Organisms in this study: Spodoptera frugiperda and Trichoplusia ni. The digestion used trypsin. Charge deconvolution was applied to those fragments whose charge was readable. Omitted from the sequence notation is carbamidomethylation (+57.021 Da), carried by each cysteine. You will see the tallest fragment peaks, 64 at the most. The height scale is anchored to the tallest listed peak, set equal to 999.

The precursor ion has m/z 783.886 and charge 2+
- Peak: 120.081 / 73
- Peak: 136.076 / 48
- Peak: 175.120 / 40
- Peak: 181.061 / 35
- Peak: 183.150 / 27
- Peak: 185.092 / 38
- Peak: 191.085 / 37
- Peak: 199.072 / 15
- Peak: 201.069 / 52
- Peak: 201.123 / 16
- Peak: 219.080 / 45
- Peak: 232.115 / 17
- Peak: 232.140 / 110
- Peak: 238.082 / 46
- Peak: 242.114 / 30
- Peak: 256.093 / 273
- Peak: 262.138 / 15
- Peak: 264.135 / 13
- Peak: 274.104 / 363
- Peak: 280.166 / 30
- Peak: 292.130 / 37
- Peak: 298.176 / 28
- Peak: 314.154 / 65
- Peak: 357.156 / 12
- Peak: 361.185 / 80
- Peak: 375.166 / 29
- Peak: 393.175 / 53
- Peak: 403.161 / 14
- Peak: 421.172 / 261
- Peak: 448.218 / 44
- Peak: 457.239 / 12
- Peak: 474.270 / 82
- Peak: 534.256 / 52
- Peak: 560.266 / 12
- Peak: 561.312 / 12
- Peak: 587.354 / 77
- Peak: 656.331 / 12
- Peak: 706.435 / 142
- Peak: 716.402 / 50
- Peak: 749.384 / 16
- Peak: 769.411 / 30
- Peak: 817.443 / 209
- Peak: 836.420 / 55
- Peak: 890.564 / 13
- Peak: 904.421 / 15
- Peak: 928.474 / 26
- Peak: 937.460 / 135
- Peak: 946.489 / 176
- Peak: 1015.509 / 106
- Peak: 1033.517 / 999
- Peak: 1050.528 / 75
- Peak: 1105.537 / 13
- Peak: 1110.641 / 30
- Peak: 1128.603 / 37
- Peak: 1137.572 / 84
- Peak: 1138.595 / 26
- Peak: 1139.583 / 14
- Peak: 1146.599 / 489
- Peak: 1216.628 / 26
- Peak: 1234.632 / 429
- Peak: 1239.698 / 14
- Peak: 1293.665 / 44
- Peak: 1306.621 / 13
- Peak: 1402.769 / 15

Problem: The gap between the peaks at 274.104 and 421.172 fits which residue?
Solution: The peaks are 147.068 apart, matching phenylalanine (F) with residue mass 147.068.

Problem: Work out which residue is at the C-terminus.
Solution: Arginine, written R.

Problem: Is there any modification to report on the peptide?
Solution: Yes, modified as follows: acetylation on the N-terminus.

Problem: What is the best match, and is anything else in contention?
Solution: (+42.01)-SSGFISETEILEGR
Confidence: high, 99%

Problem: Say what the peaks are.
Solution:
mz,ion
120.081,F immonium
175.120,y1
199.072,b2-18
201.123,IS internal
232.140,y2
256.093,b3-18
274.104,b3
292.130,SGF internal
361.185,y3
393.175,a4
403.161,b4-18
421.172,b4
457.239,y4-17
474.270,y4
534.256,b5
587.354,y5
716.402,y6
817.443,y7
928.474,y8-18
946.489,y8
1015.509,y9-18
1033.517,y9
1128.603,y10-18
1146.599,y10
1293.665,y11

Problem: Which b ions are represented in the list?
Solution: b3, b4 and b5.

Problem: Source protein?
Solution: PSME3-interacting protein (LOC113494095, A0A7E5VI87, Trichoplusia ni), residues 2 to 15.

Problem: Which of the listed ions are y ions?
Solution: y1, y2, y3, y4, y5, y6, y7, y8, y9, y10 and y11.